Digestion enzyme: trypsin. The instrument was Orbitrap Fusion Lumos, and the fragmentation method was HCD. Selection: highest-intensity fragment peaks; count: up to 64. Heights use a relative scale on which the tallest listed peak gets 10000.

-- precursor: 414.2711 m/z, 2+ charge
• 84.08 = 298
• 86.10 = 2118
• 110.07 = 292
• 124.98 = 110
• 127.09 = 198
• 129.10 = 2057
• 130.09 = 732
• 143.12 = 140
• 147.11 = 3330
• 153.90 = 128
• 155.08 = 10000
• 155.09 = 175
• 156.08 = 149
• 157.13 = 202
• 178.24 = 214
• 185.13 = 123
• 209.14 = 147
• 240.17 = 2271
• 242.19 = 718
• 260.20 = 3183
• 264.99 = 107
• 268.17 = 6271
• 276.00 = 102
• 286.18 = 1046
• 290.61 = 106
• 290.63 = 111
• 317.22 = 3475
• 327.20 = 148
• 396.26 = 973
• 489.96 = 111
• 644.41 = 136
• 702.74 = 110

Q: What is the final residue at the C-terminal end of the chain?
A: Lysine (K).

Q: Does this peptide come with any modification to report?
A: Yes, this peptide carries an acetaldehyde adduct on the N-terminus.

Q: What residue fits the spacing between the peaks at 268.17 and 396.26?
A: The two peaks differ by 128.09; this matches lysine (K), residue mass 128.09.

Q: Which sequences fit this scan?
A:
- (+26.02)-QIKVSVK	0.85
- anything else	0.15

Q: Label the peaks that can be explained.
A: b1 155.08, b2 268.17, y1 147.11, a2 240.17, imm(L/I) 86.10, y1-H2O 129.10, internal-VSV 286.18, b3 396.26, y1-NH3 130.09, internal-IK 242.19, imm(K-NH3) 84.08, a1 127.09

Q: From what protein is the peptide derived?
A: Leucine-rich repeat domain-containing protein (CTM53_03010, A0AAJ3RRK8), residues 354 to 360; it is shared, with other genes numbering 1.

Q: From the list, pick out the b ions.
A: b1, b2 and b3.